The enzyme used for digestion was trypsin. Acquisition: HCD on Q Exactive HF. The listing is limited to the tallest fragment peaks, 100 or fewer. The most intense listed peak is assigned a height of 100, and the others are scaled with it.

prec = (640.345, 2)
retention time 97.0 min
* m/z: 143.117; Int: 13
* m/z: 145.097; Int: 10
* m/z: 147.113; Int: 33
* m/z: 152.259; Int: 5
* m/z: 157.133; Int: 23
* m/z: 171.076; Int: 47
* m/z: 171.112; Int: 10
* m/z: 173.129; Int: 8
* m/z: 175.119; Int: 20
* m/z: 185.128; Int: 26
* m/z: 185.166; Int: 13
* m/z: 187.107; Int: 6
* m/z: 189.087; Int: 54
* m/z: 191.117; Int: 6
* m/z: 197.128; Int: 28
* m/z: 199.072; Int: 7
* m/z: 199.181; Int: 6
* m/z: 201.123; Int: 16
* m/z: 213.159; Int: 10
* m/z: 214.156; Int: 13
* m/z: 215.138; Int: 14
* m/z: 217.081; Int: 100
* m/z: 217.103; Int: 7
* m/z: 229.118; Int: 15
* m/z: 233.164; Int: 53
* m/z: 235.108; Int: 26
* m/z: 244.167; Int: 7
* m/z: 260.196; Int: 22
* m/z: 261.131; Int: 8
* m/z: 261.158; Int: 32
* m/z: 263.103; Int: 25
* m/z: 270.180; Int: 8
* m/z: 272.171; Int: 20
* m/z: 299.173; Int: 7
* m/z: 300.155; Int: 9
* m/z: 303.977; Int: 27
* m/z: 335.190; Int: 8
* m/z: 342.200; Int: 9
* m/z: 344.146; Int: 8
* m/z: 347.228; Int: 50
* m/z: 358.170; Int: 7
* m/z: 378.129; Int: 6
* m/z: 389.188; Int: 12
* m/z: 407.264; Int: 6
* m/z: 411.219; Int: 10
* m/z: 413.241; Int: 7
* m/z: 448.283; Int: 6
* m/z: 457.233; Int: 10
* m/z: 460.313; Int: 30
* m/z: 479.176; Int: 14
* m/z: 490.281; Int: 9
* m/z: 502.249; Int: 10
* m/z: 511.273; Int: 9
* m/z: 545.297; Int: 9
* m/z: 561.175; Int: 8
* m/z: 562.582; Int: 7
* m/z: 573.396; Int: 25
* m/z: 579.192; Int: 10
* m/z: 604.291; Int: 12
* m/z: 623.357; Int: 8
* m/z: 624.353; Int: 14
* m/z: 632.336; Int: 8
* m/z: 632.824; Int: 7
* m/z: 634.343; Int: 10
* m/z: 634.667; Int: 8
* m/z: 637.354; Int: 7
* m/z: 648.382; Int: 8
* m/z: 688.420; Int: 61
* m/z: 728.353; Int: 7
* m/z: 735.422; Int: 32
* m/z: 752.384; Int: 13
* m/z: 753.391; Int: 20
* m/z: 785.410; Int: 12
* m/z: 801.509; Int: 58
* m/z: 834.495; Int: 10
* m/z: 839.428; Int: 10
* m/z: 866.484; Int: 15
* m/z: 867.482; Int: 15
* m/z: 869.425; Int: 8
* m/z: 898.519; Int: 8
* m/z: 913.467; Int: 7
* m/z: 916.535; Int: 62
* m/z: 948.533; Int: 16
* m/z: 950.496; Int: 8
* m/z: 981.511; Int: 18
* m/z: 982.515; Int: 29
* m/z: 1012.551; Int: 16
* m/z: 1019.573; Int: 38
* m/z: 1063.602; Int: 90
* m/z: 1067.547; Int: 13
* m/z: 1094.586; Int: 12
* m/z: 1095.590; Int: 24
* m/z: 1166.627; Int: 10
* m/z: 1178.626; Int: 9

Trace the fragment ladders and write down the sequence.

The precursor sits at m/z 640.345 with charge 2+, so the neutral mass is 1278.675 Da.

y series | from C-terminus | start H2O + H+ (19.018):
y1 147.113: +128.095 = K
y2 260.196: +113.083 = L/I
y3 347.228: +87.032 = S
y4 460.313: +113.085 = L/I
y5 573.396: +113.083 = L/I
y6 688.420: +115.024 = D
y7 801.509: +113.089 = L/I
y8 916.535: +115.026 = D
y9 1063.602: +147.067 = F
y10 1178.626: +115.024 = D
The last y ion falls 101.06 short of MH+, which corresponds to T

The b-ion series, read from the N-terminus, with a start of 1.007 (one proton):
b2 217.081: +216.074 = a gap, perhaps D + T, or E + S
b4 479.176: +262.095 = a gap, perhaps D + F, or M + M

The match is the peptide TDFDLDIISLK. Its calculated mass is 1278.671 Da. The mass differences alone cannot distinguish L from I.

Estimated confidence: almost certain
Peak assignments: 147.113 -> y1, 189.087 -> a2, 199.072 -> b2-18, 217.081 -> b2, 260.196 -> y2, 342.200 -> int. LDI, 344.146 -> int. DLD, 347.228 -> y3, 378.129 -> int. DFD, 460.313 -> y4, 479.176 -> b4, 573.396 -> y5, 688.420 -> y6, 801.509 -> y7, 898.519 -> y8-18, 916.535 -> y8, 1063.602 -> y9, 1178.626 -> y10